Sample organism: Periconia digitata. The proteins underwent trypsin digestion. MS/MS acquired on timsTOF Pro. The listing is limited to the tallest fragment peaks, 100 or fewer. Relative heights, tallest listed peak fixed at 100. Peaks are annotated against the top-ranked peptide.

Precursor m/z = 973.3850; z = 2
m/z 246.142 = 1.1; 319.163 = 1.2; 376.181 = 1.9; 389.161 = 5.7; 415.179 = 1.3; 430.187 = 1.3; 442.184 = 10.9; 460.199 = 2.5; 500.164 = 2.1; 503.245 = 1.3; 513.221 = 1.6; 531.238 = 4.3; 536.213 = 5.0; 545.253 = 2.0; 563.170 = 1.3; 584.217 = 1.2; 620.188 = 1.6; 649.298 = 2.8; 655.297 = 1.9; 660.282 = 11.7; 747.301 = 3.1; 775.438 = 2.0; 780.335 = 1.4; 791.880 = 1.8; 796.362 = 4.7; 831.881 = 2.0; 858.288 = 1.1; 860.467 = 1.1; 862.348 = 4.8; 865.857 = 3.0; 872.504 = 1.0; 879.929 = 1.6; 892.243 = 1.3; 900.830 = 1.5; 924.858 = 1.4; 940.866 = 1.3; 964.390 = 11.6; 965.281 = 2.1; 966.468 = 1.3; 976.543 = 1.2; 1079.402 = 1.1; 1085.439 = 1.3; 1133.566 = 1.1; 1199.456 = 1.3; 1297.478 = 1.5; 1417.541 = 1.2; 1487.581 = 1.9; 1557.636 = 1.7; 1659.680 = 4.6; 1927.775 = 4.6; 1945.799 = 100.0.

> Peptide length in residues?
Residue count: 18.

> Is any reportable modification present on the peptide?
Yes. The peptide carries the following: carbamidomethylation on C10 and carbamidomethylation on C14.

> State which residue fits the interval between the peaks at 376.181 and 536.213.
Between the peaks lies a gap of 160.032, matching cysteine (C) with carbamidomethylation, for which the residue mass is 160.031.

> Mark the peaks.
319.163 (y(3)); 376.181 (y(4)); 536.213 (y(5)); 649.298 (y(6)); 796.362 (y(7)); 1557.636 (y(14)); 389.161 (b(4)); 460.199 (b(5)); 531.238 (b(6)); 660.282 (b(7)); 747.301 (b(8)); 862.348 (b(9)); 1297.478 (b(12)); 513.221 (b(6)-H2O); 503.245 (a(6)); 964.390 (precursor-H2O++)

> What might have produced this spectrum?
{"DTATAAESDC[+57.0215]QFLC[+57.0215]GGDK": 0.99}